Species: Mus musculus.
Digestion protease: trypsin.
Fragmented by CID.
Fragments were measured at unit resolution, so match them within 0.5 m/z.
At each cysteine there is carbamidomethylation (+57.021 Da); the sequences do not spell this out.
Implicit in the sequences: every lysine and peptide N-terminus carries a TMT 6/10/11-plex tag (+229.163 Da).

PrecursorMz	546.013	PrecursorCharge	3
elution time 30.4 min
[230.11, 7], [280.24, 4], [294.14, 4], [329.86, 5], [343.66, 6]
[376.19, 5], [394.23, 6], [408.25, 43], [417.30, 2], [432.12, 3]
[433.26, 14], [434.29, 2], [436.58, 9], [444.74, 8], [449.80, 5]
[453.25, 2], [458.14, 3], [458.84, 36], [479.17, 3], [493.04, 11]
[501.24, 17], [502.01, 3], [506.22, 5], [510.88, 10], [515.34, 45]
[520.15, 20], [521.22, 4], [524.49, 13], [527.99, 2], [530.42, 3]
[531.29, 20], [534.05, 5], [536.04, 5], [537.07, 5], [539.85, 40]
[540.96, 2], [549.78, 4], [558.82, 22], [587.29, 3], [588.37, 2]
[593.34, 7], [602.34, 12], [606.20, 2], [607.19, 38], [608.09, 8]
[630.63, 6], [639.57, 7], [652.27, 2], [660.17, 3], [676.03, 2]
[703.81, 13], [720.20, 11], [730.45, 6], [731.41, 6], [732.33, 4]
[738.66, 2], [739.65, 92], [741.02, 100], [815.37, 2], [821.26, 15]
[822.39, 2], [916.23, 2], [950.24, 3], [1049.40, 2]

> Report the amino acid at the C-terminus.
Lysine, K.

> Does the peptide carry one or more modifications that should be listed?
The answer is no.

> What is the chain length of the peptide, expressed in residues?
The peptide is 9 residues long.

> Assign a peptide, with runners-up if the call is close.
KVETISSGK
Chance of being right: 99%

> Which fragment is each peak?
[(376.19, "y1"), (408.25, "b3++"), (433.26, "y2"), (434.29, "y2 13C"), (458.84, "b4++"), (515.34, "b5++"), (520.15, "y3"), (521.22, "y3 13C"), (539.85, "precursor-H2O+++"), (558.82, "b6++"), (587.29, "b1"), (602.34, "b7++"), (607.19, "y4"), (608.09, "y4 13C"), (720.20, "y5"), (815.37, "b3"), (821.26, "y6"), (822.39, "y6 13C"), (950.24, "y7"), (1049.40, "y8")]

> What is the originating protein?
G protein-regulated inducer of neurite outgrowth 1 (Gprin1, Q3UNH4), residues 193 to 201.

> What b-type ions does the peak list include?
b1, b3, b4, b5, b6 and b7.

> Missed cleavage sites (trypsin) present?
Missed cleavages: 1; C-terminal to K1.

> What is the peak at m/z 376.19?
At m/z 376.19: y1, corresponding to the last residue (K), charge 1+.